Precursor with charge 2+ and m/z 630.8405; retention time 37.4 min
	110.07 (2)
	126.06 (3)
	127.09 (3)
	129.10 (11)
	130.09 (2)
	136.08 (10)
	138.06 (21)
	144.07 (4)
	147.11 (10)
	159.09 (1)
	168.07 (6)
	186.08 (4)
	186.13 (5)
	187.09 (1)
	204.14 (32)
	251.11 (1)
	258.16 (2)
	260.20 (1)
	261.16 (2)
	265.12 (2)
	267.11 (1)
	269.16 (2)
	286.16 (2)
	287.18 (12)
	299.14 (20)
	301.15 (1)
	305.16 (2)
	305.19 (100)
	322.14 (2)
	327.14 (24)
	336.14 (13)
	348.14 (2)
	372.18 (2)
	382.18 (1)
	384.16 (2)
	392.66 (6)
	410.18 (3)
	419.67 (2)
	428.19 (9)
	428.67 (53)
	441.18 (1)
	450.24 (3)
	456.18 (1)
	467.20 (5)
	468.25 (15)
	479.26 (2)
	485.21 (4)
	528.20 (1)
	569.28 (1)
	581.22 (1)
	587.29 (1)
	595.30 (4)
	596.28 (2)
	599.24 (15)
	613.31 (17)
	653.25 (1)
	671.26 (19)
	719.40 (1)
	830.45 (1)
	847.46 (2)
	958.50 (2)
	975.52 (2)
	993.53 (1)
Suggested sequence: VWQQESVVSAK (confidence 99%)
Molecular formula: C56H89N15O18
Theoretical neutral mass: 1259.6510 Da
Precursor error: +12.2 ppm
Explained intensity: 31%
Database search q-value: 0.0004
Neutral mass: 1259.666 Da
Peak assignments: {"129.10": "y1-H2O", "130.09": "y1-NH3", "147.11": "y1", "159.09": "immonium W", "258.16": "a2", "286.16": "b2", "287.18": "y3-H2O", "305.19": "y3", "479.26": "y9-H2O^2", "719.40": "y7", "847.46": "y8", "958.50": "y9-NH3", "975.52": "y9"}

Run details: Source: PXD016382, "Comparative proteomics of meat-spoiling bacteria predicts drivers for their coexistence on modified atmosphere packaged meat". Conditions of this sample: material: bacterial cells; medium: meat simulation medium; time: exponential growth phase. The digesting enzyme was trypsin. Fragmentation: HCD; instrument: Q Exactive HF-X.